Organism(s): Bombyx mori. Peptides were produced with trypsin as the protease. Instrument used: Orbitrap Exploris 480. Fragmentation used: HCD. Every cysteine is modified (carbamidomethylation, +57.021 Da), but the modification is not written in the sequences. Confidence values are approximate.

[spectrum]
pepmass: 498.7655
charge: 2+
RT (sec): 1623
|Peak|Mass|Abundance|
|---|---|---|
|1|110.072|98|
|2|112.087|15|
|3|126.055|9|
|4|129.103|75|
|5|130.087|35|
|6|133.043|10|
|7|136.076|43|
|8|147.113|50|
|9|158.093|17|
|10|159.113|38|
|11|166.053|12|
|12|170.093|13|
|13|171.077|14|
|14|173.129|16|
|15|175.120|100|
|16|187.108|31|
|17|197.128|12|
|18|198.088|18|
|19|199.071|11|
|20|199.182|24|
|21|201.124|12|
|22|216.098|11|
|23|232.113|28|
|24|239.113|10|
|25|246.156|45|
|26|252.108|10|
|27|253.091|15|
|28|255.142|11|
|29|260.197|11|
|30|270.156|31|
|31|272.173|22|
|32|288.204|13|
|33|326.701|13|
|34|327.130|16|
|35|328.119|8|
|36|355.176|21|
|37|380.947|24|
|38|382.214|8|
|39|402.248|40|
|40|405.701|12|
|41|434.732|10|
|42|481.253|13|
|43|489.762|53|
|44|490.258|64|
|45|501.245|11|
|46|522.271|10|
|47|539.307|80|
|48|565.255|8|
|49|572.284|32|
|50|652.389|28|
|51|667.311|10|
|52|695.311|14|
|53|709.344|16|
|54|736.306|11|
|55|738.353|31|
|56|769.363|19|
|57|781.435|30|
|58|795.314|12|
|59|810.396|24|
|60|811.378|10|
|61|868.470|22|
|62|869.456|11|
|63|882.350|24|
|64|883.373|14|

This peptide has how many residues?
The peptide has 8 residues.

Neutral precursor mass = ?
It is 995.516 Da, since (m/z − 1.00728) × 2 gives that value.

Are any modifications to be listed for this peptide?
No.

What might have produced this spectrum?
* QSEIHNLR (0.99)

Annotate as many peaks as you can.
imm. H 110.072, imm. R-NH3 112.087, y(1)-NH3 158.093, y(1) 175.120, b(2)-H2O 198.088, b(2)-NH3 199.071, b(2) 216.098, int HN 252.108, y(4)++ 270.156, y(2) 288.204, y(5)++ 326.701, b(3)-H2O 327.130, b(3)-NH3 328.119, y(6)-H2O++ 382.214, y(3) 402.248, y(7)++ 434.732, precursor-H2O++ 489.762, precursor-NH3++ 490.258, y(4)-NH3 522.271, y(4) 539.307, y(5) 652.389, y(6) 781.435, y(7) 868.470